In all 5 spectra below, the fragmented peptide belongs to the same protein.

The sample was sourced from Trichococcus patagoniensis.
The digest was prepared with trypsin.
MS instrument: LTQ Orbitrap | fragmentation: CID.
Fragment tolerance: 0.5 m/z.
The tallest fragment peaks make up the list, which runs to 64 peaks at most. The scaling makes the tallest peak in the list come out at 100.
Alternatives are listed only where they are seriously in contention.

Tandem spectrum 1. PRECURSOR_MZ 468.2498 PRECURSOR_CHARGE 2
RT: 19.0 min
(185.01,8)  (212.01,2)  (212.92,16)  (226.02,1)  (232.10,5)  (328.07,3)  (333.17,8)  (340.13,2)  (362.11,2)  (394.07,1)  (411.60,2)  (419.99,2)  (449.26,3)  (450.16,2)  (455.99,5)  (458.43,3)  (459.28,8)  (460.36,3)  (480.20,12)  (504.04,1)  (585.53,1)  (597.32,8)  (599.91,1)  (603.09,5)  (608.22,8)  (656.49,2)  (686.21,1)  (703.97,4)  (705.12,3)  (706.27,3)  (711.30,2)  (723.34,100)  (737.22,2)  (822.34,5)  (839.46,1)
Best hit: IVDQFTGR (99%)
Assigned peaks:
185.01  a2
212.92  b2
232.10  y2
328.07  b3
333.17  y3
362.11  y6²⁺
455.99  b4
459.28  precursor-H2O²⁺
480.20  y4
603.09  b5
608.22  y5
706.27  y6-NH3
723.34  y6
822.34  y7

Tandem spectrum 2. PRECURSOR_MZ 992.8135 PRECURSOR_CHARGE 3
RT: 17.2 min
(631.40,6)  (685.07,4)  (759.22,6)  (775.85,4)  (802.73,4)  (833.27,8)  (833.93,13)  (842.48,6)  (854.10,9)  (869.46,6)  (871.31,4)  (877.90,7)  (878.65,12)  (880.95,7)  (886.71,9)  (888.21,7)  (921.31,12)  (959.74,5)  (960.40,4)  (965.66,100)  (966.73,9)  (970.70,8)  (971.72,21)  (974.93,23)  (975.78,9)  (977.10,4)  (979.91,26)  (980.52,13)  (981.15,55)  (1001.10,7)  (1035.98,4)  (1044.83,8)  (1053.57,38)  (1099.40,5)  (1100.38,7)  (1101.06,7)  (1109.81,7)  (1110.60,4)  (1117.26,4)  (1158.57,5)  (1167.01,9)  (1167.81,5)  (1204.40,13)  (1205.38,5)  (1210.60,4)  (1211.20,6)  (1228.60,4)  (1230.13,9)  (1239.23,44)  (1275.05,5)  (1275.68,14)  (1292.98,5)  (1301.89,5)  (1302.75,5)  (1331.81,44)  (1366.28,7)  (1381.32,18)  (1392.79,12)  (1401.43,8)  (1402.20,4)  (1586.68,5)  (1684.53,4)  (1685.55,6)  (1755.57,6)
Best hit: QSVGQGSNIM(ox)PTRETVASQTEQQEQAR (99%)
Assigned peaks:
631.40  y5
759.22  y6
880.95  y15²⁺
886.71  b17²⁺
921.31  y25³⁺ or b18-H2O²⁺
979.91  y17²⁺
1044.83  b20²⁺ or y18-H2O²⁺
1053.57  y18²⁺
1167.01  y20²⁺
1204.40  y10
1205.38  y10+i
1210.60  y21²⁺
1228.60  b23-H2O²⁺
1230.13  y22-H2O²⁺
1239.23  y22²⁺
1275.68  y11
1331.81  y24²⁺
1366.28  b25²⁺
1381.32  y25²⁺
1392.79  b26-H2O²⁺
1401.43  b26²⁺

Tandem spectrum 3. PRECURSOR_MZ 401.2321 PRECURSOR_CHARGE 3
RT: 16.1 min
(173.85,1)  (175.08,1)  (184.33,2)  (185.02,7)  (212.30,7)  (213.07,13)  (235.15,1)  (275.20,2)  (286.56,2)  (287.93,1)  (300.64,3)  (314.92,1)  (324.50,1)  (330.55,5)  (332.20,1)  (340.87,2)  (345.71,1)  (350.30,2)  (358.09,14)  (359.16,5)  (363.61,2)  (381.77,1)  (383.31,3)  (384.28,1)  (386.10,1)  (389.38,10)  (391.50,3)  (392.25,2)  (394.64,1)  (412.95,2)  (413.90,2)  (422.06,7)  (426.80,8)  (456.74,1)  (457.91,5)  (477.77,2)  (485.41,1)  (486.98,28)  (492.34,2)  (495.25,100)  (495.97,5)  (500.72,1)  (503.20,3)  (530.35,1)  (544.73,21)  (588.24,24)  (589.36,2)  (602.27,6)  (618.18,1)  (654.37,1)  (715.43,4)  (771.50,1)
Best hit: LVHHLDQALR (99%)
Assigned peaks:
185.02  a2
213.07  b2
300.64  b5²⁺
330.55  y8³⁺
358.09  y6²⁺ or b6²⁺
422.06  b7²⁺
426.80  y7²⁺
457.91  b8²⁺
495.25  y8²⁺
544.73  y9²⁺
602.27  y5

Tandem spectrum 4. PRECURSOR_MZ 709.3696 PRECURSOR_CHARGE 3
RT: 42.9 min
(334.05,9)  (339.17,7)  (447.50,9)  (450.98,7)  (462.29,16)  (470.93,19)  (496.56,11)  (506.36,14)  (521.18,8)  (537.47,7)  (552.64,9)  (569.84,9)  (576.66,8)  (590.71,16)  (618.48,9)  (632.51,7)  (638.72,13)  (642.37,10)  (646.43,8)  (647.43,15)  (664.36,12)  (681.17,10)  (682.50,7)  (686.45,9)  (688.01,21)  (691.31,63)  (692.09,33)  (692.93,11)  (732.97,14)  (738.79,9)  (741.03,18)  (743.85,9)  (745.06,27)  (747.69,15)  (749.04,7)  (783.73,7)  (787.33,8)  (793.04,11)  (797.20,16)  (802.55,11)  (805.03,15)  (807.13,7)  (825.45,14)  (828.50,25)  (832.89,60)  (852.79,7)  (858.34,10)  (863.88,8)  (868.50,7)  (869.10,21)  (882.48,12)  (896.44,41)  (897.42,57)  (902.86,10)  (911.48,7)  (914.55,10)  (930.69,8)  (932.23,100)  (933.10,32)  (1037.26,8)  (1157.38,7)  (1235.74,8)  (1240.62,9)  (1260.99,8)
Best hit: DFAGAALVHPDSISLADLEGK (99%)
Assigned peaks:
334.05  b3
462.29  b5
632.51  y6
646.43  b7
691.31  y13²⁺ or b14²⁺
741.03  y14²⁺
783.73  b16²⁺
832.89  y16²⁺
868.50  y17²⁺
882.48  b9
897.42  b18²⁺ or y18²⁺
932.23  y19²⁺

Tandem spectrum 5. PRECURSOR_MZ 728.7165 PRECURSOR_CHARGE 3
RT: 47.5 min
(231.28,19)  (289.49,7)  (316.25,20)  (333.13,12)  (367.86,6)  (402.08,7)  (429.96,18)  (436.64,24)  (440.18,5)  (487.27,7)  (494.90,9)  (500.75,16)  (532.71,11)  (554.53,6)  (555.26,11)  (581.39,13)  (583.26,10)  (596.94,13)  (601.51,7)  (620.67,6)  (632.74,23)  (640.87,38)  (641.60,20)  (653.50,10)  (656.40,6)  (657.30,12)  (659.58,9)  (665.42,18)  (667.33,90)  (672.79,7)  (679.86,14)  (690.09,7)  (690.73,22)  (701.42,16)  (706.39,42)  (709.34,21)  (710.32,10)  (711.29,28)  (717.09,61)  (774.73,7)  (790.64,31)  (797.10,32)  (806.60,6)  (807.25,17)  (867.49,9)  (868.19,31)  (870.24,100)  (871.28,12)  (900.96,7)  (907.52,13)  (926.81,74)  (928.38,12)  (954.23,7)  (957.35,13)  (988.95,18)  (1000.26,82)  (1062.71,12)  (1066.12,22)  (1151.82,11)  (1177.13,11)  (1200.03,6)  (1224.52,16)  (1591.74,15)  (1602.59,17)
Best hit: ANFIM(ox)IVDIDYVVEDGKVK (99%)
Assigned peaks:
316.25  b3-NH3
333.13  b3
632.74  y11²⁺
656.40  b11²⁺
657.30  y6-H2O
667.33  y17³⁺
690.73  y12²⁺
706.39  b6
870.24  y15²⁺
926.81  y16²⁺
1000.26  y17²⁺
1151.82  y10
1591.74  y14

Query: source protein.
Protein translocase subunit SecA (secA, A0A2T5IMH3).

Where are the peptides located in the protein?
LVHHLDQALR (286-295), ANFIMIVDIDYVVEDGKVK (296-314), IVDQFTGR (315-322), DFAGAALVHPDSISLADLEGK (661-681), QSVGQGSNIMPTRETVASQTEQQEQAR (789-815).

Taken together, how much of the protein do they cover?
85/849 residues (10%).